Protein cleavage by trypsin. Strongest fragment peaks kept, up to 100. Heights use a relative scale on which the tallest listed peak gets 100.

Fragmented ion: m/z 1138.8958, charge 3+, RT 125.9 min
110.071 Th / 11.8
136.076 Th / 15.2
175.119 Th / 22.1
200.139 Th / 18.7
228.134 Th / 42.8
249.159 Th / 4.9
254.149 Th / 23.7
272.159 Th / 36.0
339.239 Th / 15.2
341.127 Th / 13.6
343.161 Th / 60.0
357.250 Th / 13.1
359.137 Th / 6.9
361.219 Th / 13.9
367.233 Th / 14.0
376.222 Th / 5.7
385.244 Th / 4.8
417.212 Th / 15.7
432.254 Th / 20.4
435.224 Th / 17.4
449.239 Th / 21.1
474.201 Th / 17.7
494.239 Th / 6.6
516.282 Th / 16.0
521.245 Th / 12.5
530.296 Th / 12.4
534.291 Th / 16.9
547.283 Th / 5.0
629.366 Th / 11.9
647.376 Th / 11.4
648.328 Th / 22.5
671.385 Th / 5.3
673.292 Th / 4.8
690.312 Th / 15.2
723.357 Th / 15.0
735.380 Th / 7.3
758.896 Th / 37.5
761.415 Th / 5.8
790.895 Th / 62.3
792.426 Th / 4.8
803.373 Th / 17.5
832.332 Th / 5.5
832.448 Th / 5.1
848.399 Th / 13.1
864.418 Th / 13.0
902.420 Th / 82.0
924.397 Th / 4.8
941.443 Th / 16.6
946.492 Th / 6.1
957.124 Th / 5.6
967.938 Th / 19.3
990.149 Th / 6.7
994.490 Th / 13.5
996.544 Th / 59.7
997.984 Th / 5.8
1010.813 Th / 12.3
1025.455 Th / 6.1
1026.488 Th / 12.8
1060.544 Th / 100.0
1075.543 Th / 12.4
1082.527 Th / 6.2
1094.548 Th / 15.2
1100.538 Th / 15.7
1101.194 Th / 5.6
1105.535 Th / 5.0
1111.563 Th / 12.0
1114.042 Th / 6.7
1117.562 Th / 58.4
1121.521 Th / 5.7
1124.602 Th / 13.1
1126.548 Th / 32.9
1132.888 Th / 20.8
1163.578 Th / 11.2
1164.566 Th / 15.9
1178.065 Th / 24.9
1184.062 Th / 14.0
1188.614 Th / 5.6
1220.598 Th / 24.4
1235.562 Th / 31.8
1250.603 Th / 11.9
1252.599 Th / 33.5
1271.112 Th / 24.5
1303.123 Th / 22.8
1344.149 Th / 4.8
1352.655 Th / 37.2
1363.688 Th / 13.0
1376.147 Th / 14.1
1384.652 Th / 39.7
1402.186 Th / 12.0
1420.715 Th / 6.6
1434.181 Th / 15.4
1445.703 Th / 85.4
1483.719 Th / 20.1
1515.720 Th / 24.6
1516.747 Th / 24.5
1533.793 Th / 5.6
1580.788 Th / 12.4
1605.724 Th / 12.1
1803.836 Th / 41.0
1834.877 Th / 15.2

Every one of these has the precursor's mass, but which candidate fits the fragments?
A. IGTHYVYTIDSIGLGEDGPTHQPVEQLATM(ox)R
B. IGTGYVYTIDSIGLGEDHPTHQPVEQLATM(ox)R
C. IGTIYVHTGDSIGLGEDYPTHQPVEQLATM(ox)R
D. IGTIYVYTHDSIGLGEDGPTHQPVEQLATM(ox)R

D fits best. How many b and y ions does each candidate match? 23 for A, 9 for B, 14 for C and 30 for D.

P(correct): 0.99
Assigned peaks: 110.071 is immonium H; 136.076 is immonium Y; 175.119 is y1; 228.134 is int. GLG; 254.149 is b3-H2O; 272.159 is b3; 357.250 is a4; 367.233 is b4-H2O; 376.222 is int. IYV; 385.244 is b4; 435.224 is int. GTIY; 494.239 is y4; 530.296 is b5-H2O; 629.366 is b6-H2O; 647.376 is b6; 671.385 is y6-CH4SO; 735.380 is y6; 758.896 is y14-CH4SO²⁺; 790.895 is y14²⁺; 792.426 is b7-H2O; 848.399 is y15²⁺; 864.418 is y7; 941.443 is y17²⁺; 994.490 is y19-CH4SO²⁺; 996.544 is y9-CH4SO; 997.984 is y18²⁺; 1026.488 is y19²⁺; 1060.544 is y9; 1094.548 is y21-CH4SO²⁺; 1101.194 is y30³⁺; 1114.042 is b21²⁺; 1117.562 is y21-H2O²⁺; 1124.602 is y10-CH4SO; 1126.548 is y21²⁺; 1132.888 is precursor-H2O³⁺; 1163.578 is b10; 1178.065 is b22²⁺; 1184.062 is y22²⁺; 1188.614 is y10; 1220.598 is y23-CH4SO²⁺; 1250.603 is b11; 1252.599 is y23²⁺; 1271.112 is y24-CH4SO²⁺; 1303.123 is y24²⁺; 1352.655 is y25-CH4SO²⁺; 1363.688 is b12; 1376.147 is y25-NH3²⁺; 1384.652 is y25²⁺; 1402.186 is y26-CH4SO²⁺; 1420.715 is b13; 1434.181 is y26²⁺; 1483.719 is y27-CH4SO²⁺; 1515.720 is y27²⁺; 1533.793 is b14; 1580.788 is y14; 1834.877 is b17